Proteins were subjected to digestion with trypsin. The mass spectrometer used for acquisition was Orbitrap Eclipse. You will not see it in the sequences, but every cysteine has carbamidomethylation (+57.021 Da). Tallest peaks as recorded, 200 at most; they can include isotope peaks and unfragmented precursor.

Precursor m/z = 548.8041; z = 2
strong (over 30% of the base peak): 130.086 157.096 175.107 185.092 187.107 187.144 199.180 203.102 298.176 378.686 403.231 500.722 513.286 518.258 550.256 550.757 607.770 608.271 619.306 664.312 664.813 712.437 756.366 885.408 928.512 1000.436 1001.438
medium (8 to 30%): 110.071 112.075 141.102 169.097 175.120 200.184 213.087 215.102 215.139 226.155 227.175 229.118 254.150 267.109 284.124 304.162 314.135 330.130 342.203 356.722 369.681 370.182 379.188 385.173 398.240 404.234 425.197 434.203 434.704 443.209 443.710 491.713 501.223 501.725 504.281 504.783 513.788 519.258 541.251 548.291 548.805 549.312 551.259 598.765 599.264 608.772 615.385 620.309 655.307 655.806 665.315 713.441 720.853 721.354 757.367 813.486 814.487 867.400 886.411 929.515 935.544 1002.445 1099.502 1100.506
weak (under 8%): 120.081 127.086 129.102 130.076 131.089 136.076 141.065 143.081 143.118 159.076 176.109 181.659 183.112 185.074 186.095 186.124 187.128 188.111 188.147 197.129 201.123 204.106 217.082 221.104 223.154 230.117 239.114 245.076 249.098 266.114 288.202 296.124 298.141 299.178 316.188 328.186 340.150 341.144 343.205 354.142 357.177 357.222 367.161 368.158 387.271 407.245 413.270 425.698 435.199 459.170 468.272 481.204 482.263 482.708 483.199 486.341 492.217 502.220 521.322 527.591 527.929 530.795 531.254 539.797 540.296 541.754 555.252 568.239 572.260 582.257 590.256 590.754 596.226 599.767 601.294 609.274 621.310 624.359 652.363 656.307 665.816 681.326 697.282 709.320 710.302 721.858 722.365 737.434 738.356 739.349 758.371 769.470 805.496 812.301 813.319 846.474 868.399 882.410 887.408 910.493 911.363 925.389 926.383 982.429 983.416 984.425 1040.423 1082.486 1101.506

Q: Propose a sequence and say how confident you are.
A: APDTPEVVLR (99%)

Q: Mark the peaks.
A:
- 141.102: a2
- 169.097: b2
- 175.120: y1
- 266.114: b3-H2O
- 284.124: b3
- 288.202: y2
- 356.722: y6 2+
- 357.177: a4
- 357.222: y6 2+ iso1
- 367.161: b4-H2O
- 385.173: b4
- 387.271: y3
- 398.240: y7-H2O 2+
- 407.245: y7 2+
- 486.341: y4
- 504.281: y9-H2O 2+
- 504.783: y9-H2O 2+ iso1
- 513.286: y9 2+
- 513.788: y9 2+ iso1
- 539.797: parent-H2O 2+
- 540.296: parent-H2O 2+ iso1
- 548.805: parent 2+
- 615.385: y5
- 712.437: y6
- 713.441: y6 iso1
- 813.486: y7
- 814.487: y7 iso1
- 910.493: y8-H2O
- 928.512: y8
- 929.515: y8 iso1

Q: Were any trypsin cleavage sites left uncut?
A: None present.